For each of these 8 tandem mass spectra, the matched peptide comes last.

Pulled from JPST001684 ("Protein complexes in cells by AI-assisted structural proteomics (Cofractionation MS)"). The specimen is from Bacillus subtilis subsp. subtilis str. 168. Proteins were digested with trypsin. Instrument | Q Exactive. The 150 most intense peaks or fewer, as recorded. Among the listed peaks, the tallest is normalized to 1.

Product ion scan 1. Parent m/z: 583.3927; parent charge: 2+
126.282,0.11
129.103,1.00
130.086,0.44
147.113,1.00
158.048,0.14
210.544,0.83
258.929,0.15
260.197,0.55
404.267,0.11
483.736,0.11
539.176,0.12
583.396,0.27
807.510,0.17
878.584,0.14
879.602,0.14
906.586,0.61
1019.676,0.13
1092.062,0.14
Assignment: VKRPVQVVLK [90%]
Modified residues: none | Chemical formula: C54H100N16O12 | Precursor error: +0.2 ppm | Taxon: Bacillus subtilis | Neutral mass: 1164.771 Da | Order not shown by the fragments: V1-V7
Fragment ions: 129.10 [y1-H2O]; 130.09 [y1-NH3]; 147.11 [y1]; 260.20 [y2]; 404.27 [b7^2]; 583.40 [p^2]; 807.51 [b7]; 906.59 [b8]; 1019.68 [b9]

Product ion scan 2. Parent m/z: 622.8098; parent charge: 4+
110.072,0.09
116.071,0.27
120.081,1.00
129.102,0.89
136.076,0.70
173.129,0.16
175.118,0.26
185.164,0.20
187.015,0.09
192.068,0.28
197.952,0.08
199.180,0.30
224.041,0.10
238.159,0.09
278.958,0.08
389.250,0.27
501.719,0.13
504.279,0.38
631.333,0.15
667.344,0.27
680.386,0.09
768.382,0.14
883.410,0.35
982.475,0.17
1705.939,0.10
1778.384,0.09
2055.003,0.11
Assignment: KYAETHKDC[+71.0371]VFLVDTYDTLR [90%]
Taxon: Bacillus subtilis | Neutral mass: 2487.210 Da
Fragment ions: 110.07 [immonium H]; 120.08 [immonium F]; 136.08 [immonium Y]; 175.12 [y1]; 389.25 [y3]; 504.28 [y4]; 667.34 [y5]; 768.38 [y6]; 883.41 [y7]; 982.48 [y8]

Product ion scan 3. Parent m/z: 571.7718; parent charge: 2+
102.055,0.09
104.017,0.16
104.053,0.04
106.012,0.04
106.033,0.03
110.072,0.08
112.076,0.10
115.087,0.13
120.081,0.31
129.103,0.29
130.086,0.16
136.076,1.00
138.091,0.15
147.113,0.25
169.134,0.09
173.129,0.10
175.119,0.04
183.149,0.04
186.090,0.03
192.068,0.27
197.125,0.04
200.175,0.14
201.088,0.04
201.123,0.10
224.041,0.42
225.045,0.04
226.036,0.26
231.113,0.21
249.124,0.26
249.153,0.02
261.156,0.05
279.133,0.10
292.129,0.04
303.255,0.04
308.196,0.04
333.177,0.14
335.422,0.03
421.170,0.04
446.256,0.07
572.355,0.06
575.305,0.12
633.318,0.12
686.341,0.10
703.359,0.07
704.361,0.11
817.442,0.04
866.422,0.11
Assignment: EFYQEIGEK [99%]
Modified residues: none | Chemical formula: C52H75N11O18 | Precursor error: -0.1 ppm | Taxon: Bacillus subtilis | Neutral mass: 1141.529 Da | Order not shown by the fragments: E1-F2, G7-E8
Fragment ions: 102.06 [a1]; 120.08 [immonium F]; 129.10 [y1-H2O]; 130.09 [y1-NH3]; 136.08 [immonium Y]; 147.11 [y1]; 249.12 [a2]; 292.13 [internal YQ]; 333.18 [y3]; 421.17 [internal YQE]; 446.26 [y4]; 575.31 [y5]; 686.34 [y6-NH3]; 703.36 [y6]; 866.42 [y7]

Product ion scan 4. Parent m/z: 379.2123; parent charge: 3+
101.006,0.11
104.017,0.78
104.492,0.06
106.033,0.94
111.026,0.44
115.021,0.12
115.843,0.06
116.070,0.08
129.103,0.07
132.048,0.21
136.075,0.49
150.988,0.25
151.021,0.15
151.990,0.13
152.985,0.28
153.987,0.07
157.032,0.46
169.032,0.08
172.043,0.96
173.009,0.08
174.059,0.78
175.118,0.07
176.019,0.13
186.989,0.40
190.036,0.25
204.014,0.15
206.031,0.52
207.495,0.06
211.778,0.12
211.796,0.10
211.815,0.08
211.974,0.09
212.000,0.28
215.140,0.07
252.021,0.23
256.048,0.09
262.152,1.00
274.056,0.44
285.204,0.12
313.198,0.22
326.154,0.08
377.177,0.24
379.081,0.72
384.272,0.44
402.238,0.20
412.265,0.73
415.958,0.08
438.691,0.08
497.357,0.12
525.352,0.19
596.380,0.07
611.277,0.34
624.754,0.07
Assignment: RGVVIAYDSR [99%]
Modified residues: none | Chemical formula: C49H82N16O15 | Precursor error: +0.5 ppm | Taxon: Bacillus subtilis | Neutral mass: 1134.615 Da | Order not shown by the fragments: R1-V3, A6-Y7
Fragment ions: 136.08 [immonium Y]; 175.12 [y1]; 262.15 [y2]; 285.20 [a3]; 313.20 [b3]; 377.18 [y3]; 384.27 [a4]; 412.27 [b4]; 497.36 [a5]; 525.35 [b5]; 611.28 [y5]

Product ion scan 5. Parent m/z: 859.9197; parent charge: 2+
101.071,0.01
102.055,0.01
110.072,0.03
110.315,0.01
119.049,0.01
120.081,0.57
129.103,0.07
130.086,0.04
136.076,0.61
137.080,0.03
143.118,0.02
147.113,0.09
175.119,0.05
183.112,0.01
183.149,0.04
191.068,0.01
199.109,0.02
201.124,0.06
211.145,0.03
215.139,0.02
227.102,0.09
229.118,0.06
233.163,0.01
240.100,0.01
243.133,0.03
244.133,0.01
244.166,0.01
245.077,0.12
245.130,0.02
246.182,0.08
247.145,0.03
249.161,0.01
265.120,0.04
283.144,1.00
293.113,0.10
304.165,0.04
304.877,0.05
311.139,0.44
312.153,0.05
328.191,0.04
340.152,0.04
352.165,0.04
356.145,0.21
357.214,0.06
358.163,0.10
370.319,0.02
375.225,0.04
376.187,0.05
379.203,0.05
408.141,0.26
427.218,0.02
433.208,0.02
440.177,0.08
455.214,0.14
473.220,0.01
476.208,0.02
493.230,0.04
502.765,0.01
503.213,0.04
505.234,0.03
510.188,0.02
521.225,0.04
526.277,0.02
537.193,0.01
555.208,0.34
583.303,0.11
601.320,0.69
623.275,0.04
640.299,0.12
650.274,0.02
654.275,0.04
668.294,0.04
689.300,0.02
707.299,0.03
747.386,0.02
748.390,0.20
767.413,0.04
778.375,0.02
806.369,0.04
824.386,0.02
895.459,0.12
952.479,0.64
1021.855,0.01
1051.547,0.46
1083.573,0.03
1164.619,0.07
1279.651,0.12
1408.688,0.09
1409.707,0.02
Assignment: FYEDIVGFFPEEVK [99%]
Modified residues: none | Chemical formula: C84H115N15O24 | Precursor error: +0.5 ppm | Taxon: Bacillus subtilis | Neutral mass: 1717.825 Da | Order not shown by the fragments: F1-Y2, P10-E11
Fragment ions: 102.06 [immonium E]; 120.08 [immonium F]; 129.10 [y1-H2O]; 130.09 [y1-NH3]; 136.08 [immonium Y]; 137.08 [immonium Y+i]; 147.11 [y1]; 199.11 [internal PE-CO]; 201.12 [internal DI-CO]; 227.10 [internal PE]; 229.12 [internal DI]; 245.08 [internal ED]; 245.13 [internal FP]; 246.18 [y2]; 265.12 [internal YE-CO]; 283.14 [a2]; 293.11 [internal YE]; 304.17 [internal VGF]; 311.14 [b2]; 340.15 [internal EDI-H2O]; 352.17 [internal GFF]; 356.15 [internal PEE]; 357.21 [y3-H2O]; 358.16 [internal EDI]; 375.23 [y3]; 408.14 [internal YED]; 440.18 [b3]; 455.21 [internal PEEV]; 503.21 [internal FPEE]; 521.23 [internal YEDI]; 526.28 [y9^2]; 537.19 [b4-H2O]; 555.21 [b4]; 583.30 [y5-H2O]; 601.32 [y5]; 640.30 [a5]; 650.27 [b5-H2O]; 668.29 [b5]; 748.39 [y6]; 806.37 [b7-H2O]; 824.39 [b7]; 895.46 [y7]; 952.48 [y8]; 1051.55 [y9]; 1164.62 [y10]; 1279.65 [y11]; 1408.69 [y12]

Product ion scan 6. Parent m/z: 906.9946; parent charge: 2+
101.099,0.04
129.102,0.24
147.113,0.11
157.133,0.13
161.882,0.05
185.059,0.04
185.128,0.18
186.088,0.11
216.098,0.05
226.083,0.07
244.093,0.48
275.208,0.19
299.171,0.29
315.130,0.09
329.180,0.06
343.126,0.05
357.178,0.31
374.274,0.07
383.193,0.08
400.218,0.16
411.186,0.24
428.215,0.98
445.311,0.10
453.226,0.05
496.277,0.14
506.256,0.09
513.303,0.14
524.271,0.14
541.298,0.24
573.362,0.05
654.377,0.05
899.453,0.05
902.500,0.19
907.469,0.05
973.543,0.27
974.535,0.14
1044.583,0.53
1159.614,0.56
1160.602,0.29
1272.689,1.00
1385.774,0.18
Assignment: LANEILDAANNTGAAVKK [99%]
Modified residues: none | Chemical formula: C77H133N23O27 | Precursor error: +0.3 ppm | Taxon: Bacillus subtilis | Neutral mass: 1811.975 Da | Order not shown by the fragments: L1-A2, N10-T12, G13-A14
Fragment ions: 129.10 [y1-H2O]; 147.11 [y1]; 157.13 [a2]; 185.13 [b2]; 186.09 [internal AN]; 216.10 [internal NT]; 226.08 [internal NE-H2O]; 244.09 [internal NE]; 275.21 [y2]; 299.17 [b3]; 315.13 [internal ANE]; 357.18 [internal NEI]; 374.27 [y3]; 400.22 [a4]; 411.19 [b4-NH3]; 428.22 [b4]; 445.31 [y4]; 513.30 [a5]; 524.27 [b5-NH3]; 541.30 [b5]; 573.36 [y6]; 654.38 [b6]; 902.50 [y9]; 973.54 [y10]; 1044.58 [y11]; 1159.61 [y12]; 1272.69 [y13]; 1385.77 [y14]

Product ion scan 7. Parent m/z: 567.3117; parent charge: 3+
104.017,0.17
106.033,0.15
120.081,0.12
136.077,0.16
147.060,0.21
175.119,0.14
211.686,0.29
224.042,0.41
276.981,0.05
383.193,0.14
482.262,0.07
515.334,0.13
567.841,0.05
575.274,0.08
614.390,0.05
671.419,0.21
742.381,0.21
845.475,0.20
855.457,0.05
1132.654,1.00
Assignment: VPGVEPYIC[+71.0371]GVINLR [90%]
Taxon: Bacillus subtilis | Neutral mass: 1698.913 Da
Fragment ions: 136.08 [immonium Y]; 175.12 [y1]; 383.19 [internal PGVE]; 482.26 [b5]; 515.33 [y4]; 614.39 [y5]; 671.42 [y6]; 742.38 [b7]; 845.48 [y7]; 855.46 [b8]

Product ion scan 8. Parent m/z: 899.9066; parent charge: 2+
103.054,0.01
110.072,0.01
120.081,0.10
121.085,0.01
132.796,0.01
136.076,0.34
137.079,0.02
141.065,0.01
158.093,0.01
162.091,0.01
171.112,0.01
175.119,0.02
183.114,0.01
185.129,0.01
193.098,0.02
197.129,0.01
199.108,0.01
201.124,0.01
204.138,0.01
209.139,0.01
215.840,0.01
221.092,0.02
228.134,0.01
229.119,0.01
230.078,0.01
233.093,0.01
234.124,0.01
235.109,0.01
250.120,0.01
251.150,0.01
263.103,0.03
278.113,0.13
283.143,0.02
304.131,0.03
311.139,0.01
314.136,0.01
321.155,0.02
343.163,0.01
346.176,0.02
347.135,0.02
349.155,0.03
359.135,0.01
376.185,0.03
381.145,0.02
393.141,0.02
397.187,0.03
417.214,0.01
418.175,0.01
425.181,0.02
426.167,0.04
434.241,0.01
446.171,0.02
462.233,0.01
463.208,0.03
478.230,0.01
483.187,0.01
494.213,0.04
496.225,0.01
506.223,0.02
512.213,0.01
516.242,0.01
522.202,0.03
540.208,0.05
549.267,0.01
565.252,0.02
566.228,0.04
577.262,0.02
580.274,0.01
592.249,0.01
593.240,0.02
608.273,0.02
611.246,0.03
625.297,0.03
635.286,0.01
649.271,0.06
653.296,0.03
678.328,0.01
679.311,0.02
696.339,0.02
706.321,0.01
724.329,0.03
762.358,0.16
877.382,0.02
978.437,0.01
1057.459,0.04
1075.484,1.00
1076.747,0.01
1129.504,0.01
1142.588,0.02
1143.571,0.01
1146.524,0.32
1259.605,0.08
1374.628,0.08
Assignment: GGYFDLAPTDLGENC[+71.0371]R [90%]
Taxon: Bacillus subtilis | Neutral mass: 1797.799 Da
Fragment ions: 120.08 [immonium F]; 121.09 [immonium F+i]; 136.08 [immonium Y]; 137.08 [immonium Y+i]; 158.09 [y1-NH3]; 171.11 [internal LG]; 175.12 [y1]; 185.13 [internal LA]; 193.10 [internal GY-CO]; 199.11 [internal PT]; 201.12 [internal DL-CO]; 221.09 [internal GY]; 229.12 [internal DL]; 235.11 [internal FD-CO]; 250.12 [a3]; 263.10 [internal FD]; 278.11 [b3]; 283.14 [internal YF-CO]; 311.14 [internal YF]; 314.14 [internal PTD]; 376.19 [internal FDL]; 397.19 [a4]; 425.18 [b4]; 426.17 [internal YFD]; 463.21 [y3]; 483.19 [internal GYFD]; 512.21 [a5]; 522.20 [b5-H2O]; 540.21 [b5]; 565.25 [y10-NH3^2]; 592.25 [y4]; 625.30 [a6]; 635.29 [b6-H2O]; 649.27 [y5]; 653.30 [b6]; 679.31 [y12-NH3^2]; 696.34 [a7]; 706.32 [b7-H2O]; 724.33 [b7]; 762.36 [y6]; 877.38 [y7]; 978.44 [y8]; 1075.48 [y9]; 1129.50 [y10-NH3]; 1146.52 [y10]; 1259.61 [y11]; 1374.63 [y12]